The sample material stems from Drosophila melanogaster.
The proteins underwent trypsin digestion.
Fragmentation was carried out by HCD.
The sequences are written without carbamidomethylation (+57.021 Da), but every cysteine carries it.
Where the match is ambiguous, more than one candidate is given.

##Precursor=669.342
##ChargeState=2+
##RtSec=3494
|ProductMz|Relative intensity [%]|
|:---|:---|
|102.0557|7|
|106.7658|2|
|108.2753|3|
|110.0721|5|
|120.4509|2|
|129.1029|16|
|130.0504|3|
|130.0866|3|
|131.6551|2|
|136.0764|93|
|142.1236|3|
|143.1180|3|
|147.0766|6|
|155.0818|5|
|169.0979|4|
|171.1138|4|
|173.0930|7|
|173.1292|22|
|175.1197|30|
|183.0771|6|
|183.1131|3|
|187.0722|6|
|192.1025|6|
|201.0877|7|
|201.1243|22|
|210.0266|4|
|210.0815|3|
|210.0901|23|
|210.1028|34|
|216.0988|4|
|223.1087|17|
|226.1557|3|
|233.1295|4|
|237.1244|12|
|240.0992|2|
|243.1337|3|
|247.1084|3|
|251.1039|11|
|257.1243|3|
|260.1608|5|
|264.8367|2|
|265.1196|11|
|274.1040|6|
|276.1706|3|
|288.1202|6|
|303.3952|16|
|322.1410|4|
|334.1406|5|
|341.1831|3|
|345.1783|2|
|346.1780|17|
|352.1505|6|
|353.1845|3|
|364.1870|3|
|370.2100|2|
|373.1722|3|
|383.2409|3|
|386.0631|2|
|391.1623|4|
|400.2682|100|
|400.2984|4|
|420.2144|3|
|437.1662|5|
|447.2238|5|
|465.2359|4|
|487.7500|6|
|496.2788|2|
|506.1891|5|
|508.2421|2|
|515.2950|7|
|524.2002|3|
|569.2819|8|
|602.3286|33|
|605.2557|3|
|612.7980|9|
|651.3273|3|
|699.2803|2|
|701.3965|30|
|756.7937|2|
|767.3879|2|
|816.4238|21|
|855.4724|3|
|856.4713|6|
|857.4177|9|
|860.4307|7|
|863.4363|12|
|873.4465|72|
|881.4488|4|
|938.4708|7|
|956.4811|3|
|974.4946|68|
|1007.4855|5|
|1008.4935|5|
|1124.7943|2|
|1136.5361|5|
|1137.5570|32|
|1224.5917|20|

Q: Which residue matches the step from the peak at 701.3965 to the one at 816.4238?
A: The spacing of 115.0273 matches aspartate (D), whose residue mass is 115.0269.

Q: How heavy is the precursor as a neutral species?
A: Result 1336.669 Da; calc: (m/z − 1.00728) × 2.

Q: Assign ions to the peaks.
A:
mz,ion
175.12,y1
400.27,y3
515.30,y4
602.33,y5
701.40,y6
816.42,y7
873.45,y8
974.49,y9
487.75,y9++
1137.56,y10
569.28,y10++
1224.59,y11
612.80,y11++
201.12,b2
364.19,b3
465.24,b4
383.24,y3-NH3
956.48,y9-H2O
183.11,b2-H2O
346.18,b3-H2O
447.22,b4-H2O
173.13,a2
223.11,SY-CO internal
226.16,PK internal
237.12,YT-CO internal
247.11,YT-H2O internal
251.10,SY internal
265.12,YT internal
274.10,TGD internal
322.14,YTG internal
334.14,SYT-H2O internal
341.18,DPK internal
352.15,SYT internal
373.17,TGDV internal
437.17,YTGD internal
136.08,Imm-Y

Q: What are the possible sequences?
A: ISYTGDVSDPKR 99%

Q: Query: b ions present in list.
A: b2, b3 and b4.

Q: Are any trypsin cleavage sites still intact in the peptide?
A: Missed cleavages: 1; C-terminal to K11.

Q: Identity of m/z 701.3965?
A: That peak, m/z 701.3965, is y6: the last 6 residues (VSDPKR), charge 1+.